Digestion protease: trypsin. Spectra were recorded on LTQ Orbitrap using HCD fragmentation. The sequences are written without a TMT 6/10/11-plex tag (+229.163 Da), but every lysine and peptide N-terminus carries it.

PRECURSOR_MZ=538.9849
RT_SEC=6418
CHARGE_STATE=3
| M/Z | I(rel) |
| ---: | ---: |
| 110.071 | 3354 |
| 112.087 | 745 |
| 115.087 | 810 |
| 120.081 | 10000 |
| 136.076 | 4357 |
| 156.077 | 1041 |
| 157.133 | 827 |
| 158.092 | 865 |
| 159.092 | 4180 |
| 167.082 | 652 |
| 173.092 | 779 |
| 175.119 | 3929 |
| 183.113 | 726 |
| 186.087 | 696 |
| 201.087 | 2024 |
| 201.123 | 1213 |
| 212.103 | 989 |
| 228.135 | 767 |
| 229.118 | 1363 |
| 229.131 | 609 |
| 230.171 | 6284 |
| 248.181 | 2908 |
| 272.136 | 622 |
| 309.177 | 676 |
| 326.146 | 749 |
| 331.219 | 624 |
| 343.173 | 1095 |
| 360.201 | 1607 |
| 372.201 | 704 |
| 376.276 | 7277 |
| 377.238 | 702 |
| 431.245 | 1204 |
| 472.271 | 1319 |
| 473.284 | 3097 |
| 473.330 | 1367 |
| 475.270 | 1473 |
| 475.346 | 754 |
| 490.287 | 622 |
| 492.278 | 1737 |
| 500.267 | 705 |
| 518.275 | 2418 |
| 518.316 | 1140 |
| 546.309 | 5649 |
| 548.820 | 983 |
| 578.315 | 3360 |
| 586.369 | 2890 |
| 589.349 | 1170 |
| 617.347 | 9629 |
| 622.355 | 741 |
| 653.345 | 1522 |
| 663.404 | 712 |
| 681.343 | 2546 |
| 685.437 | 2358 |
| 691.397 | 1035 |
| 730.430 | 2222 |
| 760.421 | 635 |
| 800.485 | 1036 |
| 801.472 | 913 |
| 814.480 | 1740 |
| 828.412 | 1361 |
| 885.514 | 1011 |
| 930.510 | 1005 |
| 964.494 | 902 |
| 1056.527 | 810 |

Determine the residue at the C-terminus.
Arginine, symbol R.

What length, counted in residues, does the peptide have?
A total of 14 residues.

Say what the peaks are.
y1 at 175.12, y3 at 360.20, y4 at 473.28, y5 at 586.37, y6 at 685.44, y7 at 814.48, y8 at 885.51, b1 at 331.22, b3 at 475.27, b4 at 546.31, b5 at 617.35, b6 at 730.43, b7 at 801.47, b8 at 930.51, y1-NH3 at 158.09, y2-NH3 at 229.13, y3-NH3 at 343.17, a4 at 518.32, a5 at 589.35, R-NH3 immonium at 112.09, tag ion at 230.17

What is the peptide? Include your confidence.
TGSAAIAEVLLNAR - 0.99

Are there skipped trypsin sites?
No site was missed.

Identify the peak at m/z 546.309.
The peak at m/z 546.309 belongs to b4, i.e. the first 4 residues (TGSA), charge 1+.